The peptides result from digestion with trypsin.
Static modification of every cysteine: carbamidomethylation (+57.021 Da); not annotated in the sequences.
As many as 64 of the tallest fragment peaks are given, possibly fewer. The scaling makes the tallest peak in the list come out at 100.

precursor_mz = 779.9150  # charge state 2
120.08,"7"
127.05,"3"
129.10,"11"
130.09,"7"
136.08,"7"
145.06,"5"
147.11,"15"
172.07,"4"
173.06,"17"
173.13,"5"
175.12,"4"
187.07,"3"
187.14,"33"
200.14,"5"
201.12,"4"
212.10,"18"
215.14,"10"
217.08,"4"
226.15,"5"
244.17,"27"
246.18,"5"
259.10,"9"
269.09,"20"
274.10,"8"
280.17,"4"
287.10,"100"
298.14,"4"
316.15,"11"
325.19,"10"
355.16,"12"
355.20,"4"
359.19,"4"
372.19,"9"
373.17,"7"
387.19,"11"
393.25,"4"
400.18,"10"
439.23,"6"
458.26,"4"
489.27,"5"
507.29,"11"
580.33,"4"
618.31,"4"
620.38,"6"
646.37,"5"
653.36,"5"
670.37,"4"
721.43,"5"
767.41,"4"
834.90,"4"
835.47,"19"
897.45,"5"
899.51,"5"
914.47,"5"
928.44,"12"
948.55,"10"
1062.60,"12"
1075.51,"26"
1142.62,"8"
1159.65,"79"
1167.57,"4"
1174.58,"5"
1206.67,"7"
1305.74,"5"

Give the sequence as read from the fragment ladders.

The neutral mass of the precursor (m/z 779.9150, 2+) is 1557.815 Da.

y ions: C-terminus first, starting mass water plus a proton (19.018):
y1 147.11: +128.09 = K
y2 246.18: +99.07 = V
y3 393.25: +147.07 = F
y4 507.29: +114.04 = N
y5 620.38: +113.09 = L/I
y6 721.43: +101.05 = T
y7 835.47: +114.04 = N
y8 948.55: +113.08 = L/I
y9 1062.60: +114.05 = N
y10 1159.65: +97.05 = P
Whole peptide (MH+) minus the last y ion: 399.17 = an unassigned stretch

Take a proton (1.007) as the start and read the b series from the N-terminus:
b2 173.06: +172.05 = a gap, perhaps D + G
b3 287.10: +114.04 = N
b4 400.18: +113.08 = L/I

Together the steps give <172.05>NLPNLNTLNFVK, with each open stretch written as its mass. L = Leu or Ile.

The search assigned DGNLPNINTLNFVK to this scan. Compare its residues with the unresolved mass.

172.05: DG, 172.048 by calculation
Its calculated mass is 1557.815 Da, and the precursor gives 1557.815.

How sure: very strong
Fragment annotation:
- y1, 147.11
- y2, 246.18
- y3, 393.25
- y4, 507.29
- y5, 620.38
- y6, 721.43
- y7, 835.47
- y8, 948.55
- y9, 1062.60
- y10, 1159.65
- y10²⁺, 580.33
- b2, 173.06
- b3, 287.10
- b4, 400.18
- y1-H2O, 129.10
- y1-NH3, 130.09
- y10-NH3, 1142.62
- b3-H2O, 269.09
- a2, 145.06
- a3, 259.10
- a4, 372.19
- int. GN, 172.07
- int. TL-CO, 187.14
- int. PN, 212.10
- int. TL, 215.14
- int. NLP, 325.19
- int. NLPN, 439.23
- int. PNINTL, 653.36
- F immonium, 120.08
Probable co-eluting peptide: LSDAVFFYENDLK, charge 2, m/z 780.88; its peaks: b2 201.12, b3 316.15, b4 387.19, y4 489.27, y5 618.31, y7 928.44, y8 1075.51, y9 1174.58